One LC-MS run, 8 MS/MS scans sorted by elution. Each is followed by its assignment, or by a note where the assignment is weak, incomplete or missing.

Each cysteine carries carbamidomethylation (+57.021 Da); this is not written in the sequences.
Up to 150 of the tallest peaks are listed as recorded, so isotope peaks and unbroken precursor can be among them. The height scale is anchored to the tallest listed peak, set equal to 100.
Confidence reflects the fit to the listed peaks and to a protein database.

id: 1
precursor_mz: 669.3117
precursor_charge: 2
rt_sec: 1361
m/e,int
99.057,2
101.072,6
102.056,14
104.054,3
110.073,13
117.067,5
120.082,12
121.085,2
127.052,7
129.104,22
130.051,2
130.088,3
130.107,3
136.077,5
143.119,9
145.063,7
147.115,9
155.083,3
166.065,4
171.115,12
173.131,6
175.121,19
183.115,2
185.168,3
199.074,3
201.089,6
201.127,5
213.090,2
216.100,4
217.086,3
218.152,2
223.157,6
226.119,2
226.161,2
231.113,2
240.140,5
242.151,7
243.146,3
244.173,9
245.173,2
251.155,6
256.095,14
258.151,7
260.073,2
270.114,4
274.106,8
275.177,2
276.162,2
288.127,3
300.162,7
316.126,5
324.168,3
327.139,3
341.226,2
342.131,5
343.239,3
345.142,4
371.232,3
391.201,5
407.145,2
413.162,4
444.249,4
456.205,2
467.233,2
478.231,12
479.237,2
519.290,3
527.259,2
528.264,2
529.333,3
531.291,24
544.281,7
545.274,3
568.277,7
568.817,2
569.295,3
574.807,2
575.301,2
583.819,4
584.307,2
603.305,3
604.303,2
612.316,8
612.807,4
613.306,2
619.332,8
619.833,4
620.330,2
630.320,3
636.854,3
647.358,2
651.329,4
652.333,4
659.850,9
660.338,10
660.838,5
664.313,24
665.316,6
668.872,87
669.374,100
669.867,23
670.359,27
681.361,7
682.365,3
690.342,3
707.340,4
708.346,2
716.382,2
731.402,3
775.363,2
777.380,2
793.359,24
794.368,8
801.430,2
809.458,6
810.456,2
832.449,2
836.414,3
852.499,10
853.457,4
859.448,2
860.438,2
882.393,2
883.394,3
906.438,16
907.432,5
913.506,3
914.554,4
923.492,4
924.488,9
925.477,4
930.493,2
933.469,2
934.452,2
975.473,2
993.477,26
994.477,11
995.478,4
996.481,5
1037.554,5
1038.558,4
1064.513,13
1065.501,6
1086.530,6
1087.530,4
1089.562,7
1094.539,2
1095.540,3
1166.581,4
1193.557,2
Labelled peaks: 993.477: y8, 793.359: y6, 664.313: y5, 175.121: y1, 906.438: y7, 256.095: b3-H2O, 102.056: imm. E, 1064.513: y9, 478.231: y4, 994.477: y8 13C, 794.368: y6 13C, 274.106: b3, 127.052: b2-H2O, 145.063: b2, 665.316: y5 13C, 117.067: a2, 996.481: y8 13C3, 391.201: y3, 345.142: b4, 995.478: y8 13C2, 479.237: y4 13C, 975.473: y8-H2O, 1193.557: y10
Top hit: GSEASLEWSSER, probability 99%
Modified residues: none
Bonds covered: 9 of 11
Measured neutral mass: 1336.609 Da
Order taken from the database: G1-S2, S10-E11

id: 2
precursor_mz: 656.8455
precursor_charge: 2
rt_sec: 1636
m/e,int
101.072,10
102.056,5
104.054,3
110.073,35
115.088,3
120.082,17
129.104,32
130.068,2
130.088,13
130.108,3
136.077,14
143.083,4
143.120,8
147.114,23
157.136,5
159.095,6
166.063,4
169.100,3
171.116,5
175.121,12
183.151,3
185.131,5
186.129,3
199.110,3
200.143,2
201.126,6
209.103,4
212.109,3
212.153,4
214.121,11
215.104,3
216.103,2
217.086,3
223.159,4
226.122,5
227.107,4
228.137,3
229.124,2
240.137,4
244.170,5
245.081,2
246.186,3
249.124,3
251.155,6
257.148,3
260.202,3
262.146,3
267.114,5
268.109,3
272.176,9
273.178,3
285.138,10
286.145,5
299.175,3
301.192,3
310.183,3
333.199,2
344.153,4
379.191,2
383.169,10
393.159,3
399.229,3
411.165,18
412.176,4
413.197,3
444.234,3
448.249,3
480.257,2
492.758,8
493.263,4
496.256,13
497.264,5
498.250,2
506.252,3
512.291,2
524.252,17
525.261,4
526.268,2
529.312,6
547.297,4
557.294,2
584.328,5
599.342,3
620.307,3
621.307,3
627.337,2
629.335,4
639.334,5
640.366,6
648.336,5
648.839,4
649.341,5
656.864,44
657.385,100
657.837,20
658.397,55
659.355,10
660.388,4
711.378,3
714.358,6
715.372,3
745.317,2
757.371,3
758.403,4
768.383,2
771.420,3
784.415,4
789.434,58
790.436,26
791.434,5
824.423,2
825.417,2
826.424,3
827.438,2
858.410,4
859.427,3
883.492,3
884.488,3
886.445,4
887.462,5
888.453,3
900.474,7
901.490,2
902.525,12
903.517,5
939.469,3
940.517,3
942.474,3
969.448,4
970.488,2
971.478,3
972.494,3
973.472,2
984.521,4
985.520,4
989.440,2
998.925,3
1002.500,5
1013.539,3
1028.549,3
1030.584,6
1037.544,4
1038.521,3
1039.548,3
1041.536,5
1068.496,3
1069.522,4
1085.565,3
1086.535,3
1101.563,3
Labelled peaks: 789.434: y7, 110.073: imm. H, 790.436: y7 13C, 411.165: b4, 524.252: b5, 136.077: imm. Y, 496.256: a5, 175.121: y1, 902.525: y8, 383.169: a4, 529.312: y5, 102.056: imm. E, 648.336: precursor-NH3(2+), 649.341: precursor-NH3(2+) 13C2, 791.434: y7 13C2, 497.264: a5 13C, 648.839: precursor-NH3(2+) 13C, 262.146: y2, 393.159: b4-H2O, 771.420: y7-H2O, 512.291: y5-NH3
Top hit: GSEHLPYPLGSR, probability 70%
Measured neutral mass: 1311.676 Da

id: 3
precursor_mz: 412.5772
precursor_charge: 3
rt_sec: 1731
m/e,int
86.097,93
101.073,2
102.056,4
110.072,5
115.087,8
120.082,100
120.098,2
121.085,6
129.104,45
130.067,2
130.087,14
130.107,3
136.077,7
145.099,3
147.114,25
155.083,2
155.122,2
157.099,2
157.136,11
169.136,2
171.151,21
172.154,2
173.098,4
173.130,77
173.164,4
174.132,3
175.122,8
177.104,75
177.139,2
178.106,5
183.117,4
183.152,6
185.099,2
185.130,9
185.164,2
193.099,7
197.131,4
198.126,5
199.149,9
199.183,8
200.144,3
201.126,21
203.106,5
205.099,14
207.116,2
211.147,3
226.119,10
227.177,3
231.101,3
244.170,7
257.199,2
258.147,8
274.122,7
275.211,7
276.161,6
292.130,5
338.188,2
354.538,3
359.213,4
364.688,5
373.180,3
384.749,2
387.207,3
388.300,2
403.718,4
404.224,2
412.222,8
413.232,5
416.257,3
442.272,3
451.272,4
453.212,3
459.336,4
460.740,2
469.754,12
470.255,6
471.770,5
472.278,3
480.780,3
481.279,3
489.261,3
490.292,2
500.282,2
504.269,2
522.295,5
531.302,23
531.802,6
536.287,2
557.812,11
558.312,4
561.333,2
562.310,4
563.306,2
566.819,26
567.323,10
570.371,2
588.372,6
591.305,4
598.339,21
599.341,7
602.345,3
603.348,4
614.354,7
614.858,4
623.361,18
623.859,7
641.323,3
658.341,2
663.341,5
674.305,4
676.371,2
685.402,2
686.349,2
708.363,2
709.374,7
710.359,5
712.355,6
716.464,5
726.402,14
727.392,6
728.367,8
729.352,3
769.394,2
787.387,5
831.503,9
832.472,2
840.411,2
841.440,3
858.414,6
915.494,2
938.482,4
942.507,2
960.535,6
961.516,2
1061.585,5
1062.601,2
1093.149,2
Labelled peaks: 86.097: imm. L/I, 129.104: y1-H2O, 147.114: y1, 171.151: a2, 130.087: y1-NH3, 469.754: y8(2+), 199.149: b2, 258.147: y2-H2O, 728.367: y6, 276.161: y2, 960.535: b9, 470.255: y8(2+) 13C, 710.359: y6-H2O, 471.770: b9-H2O(2+), 110.072: imm. H, 364.688: y6(2+), 451.272: internal LHSL, 938.482: y8, 102.056: imm. E, 591.305: y5, 373.180: y3-H2O, 480.780: b9(2+), 130.107: y1-H2O 13C, 453.212: internal HSLD, 841.440: y7, 481.279: b9(2+) 13C, 130.067: y2-NH3(2+), 338.188: internal LHS, 504.269: y4, 172.154: a2 13C
Top hit: VVVPLHSLDEK, probability 85%
Modified residues: none
Bonds covered: 8 of 10
Measured neutral mass: 1234.710 Da
Order taken from the database: L8-D9

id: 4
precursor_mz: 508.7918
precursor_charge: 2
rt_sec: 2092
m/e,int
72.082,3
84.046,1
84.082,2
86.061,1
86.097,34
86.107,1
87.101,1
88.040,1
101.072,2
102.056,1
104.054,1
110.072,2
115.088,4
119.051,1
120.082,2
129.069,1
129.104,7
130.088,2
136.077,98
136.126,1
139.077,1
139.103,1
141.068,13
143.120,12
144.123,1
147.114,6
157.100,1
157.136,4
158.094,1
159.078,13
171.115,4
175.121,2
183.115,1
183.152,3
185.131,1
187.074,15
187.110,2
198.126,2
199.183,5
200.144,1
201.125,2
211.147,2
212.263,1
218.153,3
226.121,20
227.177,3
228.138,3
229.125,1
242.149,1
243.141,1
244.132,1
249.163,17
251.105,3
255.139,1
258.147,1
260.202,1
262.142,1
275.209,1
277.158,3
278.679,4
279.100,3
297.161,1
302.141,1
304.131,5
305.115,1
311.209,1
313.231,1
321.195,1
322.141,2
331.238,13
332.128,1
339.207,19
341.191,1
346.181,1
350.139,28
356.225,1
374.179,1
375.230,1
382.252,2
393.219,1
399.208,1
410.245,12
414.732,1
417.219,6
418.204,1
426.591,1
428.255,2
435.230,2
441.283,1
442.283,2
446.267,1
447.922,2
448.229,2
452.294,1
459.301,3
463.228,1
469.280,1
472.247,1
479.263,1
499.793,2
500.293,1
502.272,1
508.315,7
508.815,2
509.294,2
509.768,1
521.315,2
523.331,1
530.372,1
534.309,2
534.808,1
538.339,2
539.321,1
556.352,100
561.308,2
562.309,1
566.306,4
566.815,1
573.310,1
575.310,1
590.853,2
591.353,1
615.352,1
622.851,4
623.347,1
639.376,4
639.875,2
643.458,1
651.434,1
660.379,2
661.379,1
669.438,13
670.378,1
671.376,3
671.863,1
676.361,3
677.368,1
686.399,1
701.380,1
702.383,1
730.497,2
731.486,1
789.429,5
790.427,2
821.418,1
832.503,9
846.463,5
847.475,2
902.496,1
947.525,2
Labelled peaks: 86.097: imm. L/I, 143.120: a2, 129.104: y1-H2O, 147.114: y1, 846.463: y8, 171.115: b2, 676.361: y6, 228.138: b3, 130.088: y1-NH3, 84.082: imm. K-NH3, 428.255: y4-H2O, 499.793: precursor-H2O(2+), 102.056: imm. E, 262.142: y2, 84.046: imm. E-H2O, 446.267: y4, 87.101: imm. L/I 13C, 677.368: y6 13C, 500.293: precursor-H2O(2+) 13C, 88.040: imm. D, 414.732: y8-H2O(2+), 375.230: y3, 575.310: y5, 144.123: a2 13C, 200.144: a3, 244.132: y2-H2O
Top hit: GLGLTEAIDK, probability 80%
Measured neutral mass: 1015.569 Da

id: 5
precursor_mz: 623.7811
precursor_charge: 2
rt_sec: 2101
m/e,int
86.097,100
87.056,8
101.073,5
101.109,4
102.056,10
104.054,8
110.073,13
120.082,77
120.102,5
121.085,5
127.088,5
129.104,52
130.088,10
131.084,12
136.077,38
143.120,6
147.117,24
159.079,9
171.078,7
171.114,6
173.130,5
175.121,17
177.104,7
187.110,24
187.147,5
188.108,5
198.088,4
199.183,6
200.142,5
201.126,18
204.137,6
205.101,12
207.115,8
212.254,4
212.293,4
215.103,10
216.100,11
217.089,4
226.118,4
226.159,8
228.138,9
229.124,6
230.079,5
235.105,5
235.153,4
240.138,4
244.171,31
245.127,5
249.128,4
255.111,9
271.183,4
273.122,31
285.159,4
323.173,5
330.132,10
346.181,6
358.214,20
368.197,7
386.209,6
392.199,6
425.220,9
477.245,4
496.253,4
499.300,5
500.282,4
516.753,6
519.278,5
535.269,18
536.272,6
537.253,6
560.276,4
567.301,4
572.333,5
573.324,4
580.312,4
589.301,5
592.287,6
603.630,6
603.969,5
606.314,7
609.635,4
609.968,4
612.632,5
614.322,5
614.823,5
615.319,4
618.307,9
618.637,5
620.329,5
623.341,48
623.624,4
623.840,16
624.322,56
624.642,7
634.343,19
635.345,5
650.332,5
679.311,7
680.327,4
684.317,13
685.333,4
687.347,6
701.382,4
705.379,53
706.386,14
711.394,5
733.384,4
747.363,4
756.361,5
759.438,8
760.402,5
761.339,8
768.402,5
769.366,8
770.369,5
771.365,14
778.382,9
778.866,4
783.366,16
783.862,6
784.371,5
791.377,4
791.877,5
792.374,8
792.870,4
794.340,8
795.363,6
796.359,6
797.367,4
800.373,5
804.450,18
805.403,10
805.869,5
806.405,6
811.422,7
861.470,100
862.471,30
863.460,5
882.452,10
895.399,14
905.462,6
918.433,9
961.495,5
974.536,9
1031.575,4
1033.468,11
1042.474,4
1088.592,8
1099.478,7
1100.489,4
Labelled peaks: 86.097: imm. L/I, 120.082: imm. F, 129.104: y1-H2O, 187.110: y2-NH3, 147.117: y1, 895.399: y8, 205.101: b2, 130.088: y1-NH3, 794.340: y7, 679.311: y6, 1099.478: y10, 177.104: a2, 592.287: y5, 204.137: y2, 121.085: imm. F 13C, 1100.489: y10 13C, 101.109: imm. K, 1042.474: y9
Top hit: FGFTDSDCIGK, probability 95%
Modified residues: only the fixed ones
Bonds covered: 8 of 10
Measured neutral mass: 1245.548 Da
Order taken from the database: D7-I9

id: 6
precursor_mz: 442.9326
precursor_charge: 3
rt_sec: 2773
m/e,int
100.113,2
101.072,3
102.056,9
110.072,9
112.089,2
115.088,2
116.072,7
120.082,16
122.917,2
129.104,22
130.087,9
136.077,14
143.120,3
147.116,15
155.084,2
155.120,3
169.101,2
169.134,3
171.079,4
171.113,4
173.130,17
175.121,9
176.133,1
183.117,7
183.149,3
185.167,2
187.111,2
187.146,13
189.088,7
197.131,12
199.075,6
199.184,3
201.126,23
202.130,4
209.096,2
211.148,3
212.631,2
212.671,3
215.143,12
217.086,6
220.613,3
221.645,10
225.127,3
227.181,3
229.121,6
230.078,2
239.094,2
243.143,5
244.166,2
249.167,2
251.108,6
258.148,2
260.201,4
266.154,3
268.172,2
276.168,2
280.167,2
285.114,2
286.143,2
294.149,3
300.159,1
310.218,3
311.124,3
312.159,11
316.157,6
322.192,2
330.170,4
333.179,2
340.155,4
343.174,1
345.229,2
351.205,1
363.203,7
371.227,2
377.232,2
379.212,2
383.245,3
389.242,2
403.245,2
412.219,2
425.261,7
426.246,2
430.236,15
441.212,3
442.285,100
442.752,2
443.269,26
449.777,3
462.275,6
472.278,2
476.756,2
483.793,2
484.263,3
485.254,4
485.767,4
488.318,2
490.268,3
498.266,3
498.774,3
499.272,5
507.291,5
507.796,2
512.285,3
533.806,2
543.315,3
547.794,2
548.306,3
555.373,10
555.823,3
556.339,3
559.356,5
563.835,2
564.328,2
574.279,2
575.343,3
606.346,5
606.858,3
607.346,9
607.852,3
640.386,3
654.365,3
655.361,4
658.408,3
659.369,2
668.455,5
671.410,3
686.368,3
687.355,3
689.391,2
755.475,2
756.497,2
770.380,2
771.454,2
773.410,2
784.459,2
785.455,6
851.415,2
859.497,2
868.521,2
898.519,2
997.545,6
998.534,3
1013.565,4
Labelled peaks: 201.126: b2, 129.104: y1-H2O, 173.130: a2, 430.236: y4, 147.116: y1, 607.346: y11(2+), 102.056: imm. E, 130.087: y1-NH3, 183.117: b2-H2O, 316.157: y3-NH3, 785.455: y7, 507.291: y9(2+), 1013.565: y9, 202.130: b2 13C, 543.315: y5, 607.852: y11(2+) 13C, 449.777: y8(2+), 671.410: y6, 498.774: y9-NH3(2+), 258.148: y2-H2O, 898.519: y8, 412.219: y4-H2O, 563.835: y10(2+), 784.459: b7, 507.796: y9(2+) 13C, 333.179: y3
Top hit: LSLDINKLPGEK, probability 99%
Modified residues: none
Bonds covered: 10 of 11
Measured neutral mass: 1325.776 Da
Order taken from the database: G10-E11

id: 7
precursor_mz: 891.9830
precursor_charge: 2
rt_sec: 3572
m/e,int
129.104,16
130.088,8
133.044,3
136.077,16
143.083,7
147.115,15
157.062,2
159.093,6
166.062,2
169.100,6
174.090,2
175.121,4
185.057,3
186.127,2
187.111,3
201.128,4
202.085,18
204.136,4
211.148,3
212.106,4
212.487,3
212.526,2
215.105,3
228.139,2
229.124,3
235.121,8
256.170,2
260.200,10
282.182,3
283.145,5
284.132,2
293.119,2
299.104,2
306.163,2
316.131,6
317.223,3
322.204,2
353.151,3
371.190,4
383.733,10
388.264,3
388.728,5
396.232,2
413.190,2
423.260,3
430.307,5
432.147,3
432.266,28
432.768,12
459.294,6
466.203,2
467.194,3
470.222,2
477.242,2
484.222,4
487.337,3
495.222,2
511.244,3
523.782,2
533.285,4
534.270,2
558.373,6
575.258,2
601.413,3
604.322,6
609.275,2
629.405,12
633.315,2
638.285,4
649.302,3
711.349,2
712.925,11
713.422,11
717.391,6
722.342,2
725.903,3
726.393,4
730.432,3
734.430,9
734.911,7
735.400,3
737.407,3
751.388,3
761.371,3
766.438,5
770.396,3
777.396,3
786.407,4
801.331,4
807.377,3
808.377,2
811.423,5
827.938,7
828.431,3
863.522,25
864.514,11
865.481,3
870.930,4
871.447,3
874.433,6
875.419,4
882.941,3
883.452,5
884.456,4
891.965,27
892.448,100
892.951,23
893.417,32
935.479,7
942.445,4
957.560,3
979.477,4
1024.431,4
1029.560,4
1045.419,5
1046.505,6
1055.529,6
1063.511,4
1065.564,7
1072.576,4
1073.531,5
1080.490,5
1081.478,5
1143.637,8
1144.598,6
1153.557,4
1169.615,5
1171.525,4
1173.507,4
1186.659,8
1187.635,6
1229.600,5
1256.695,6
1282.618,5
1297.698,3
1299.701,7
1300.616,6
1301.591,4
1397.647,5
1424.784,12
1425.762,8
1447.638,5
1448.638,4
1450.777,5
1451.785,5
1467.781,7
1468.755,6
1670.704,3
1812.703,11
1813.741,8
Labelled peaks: 202.085: b2, 129.104: y1-H2O, 147.115: y1, 260.200: y2, 734.430: y13(2+), 1186.659: y10, 130.088: y1-NH3, 316.131: b3, 1169.615: y10-NH3, 430.307: y4, 484.222: b5, 725.903: y13-NH3(2+), 185.057: b2-NH3, 601.413: y5, 467.194: b5-NH3, 466.203: b5-H2O, 299.104: b3-NH3, 711.349: b7, 174.090: a2
Top hit: NSNPALNDNLEK[Carbamyl]GLLK, probability 80%
Measured neutral mass: 1781.951 Da

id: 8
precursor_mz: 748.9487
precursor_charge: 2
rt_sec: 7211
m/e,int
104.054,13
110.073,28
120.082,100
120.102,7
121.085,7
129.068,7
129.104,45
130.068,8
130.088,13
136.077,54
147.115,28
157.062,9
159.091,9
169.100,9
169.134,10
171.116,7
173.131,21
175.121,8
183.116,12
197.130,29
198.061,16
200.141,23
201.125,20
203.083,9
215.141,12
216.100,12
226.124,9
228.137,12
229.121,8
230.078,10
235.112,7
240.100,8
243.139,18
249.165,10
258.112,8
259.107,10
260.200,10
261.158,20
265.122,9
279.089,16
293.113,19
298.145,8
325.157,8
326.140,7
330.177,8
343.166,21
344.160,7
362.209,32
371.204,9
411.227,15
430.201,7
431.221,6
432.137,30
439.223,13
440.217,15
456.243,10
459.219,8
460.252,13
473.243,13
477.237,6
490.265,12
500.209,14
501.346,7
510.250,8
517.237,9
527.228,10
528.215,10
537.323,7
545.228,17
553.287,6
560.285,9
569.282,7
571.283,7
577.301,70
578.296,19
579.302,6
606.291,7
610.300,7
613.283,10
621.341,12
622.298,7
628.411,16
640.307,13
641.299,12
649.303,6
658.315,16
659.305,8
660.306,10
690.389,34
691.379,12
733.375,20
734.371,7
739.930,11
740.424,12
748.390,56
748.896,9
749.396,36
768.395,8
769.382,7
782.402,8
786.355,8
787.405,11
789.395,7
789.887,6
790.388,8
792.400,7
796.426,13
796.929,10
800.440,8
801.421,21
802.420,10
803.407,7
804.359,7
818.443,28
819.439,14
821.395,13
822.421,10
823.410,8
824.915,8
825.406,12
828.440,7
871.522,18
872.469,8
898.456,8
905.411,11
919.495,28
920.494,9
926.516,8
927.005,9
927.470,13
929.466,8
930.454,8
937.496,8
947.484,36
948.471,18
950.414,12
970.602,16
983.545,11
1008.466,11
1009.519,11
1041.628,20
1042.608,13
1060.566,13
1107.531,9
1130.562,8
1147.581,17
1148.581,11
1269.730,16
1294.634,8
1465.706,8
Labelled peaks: 129.104: y1-H2O, 147.115: y1, 200.141: a2, 343.166: b3, 1041.628: y9, 871.522: y7, 970.602: y8, 1269.730: y11, 130.088: y1-NH3, 439.223: b4-NH3, 228.137: b2, 740.424: precursor-NH3(2+), 739.930: precursor-H2O(2+), 260.200: y2, 456.243: b4, 325.157: b3-H2O, 326.140: b3-NH3, 501.346: y4
Top hit: QVDIAVQELLQLK, probability 75%
Measured neutral mass: 1495.883 Da

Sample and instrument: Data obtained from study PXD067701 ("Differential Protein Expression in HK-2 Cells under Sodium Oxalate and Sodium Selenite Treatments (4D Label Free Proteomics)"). Sample organism: Homo sapiens. Sample details: strain: HK-2; material: cells. Cleaved with trypsin. The measurements used Q Exactive as the mass spectrometer and HCD for fragmentation.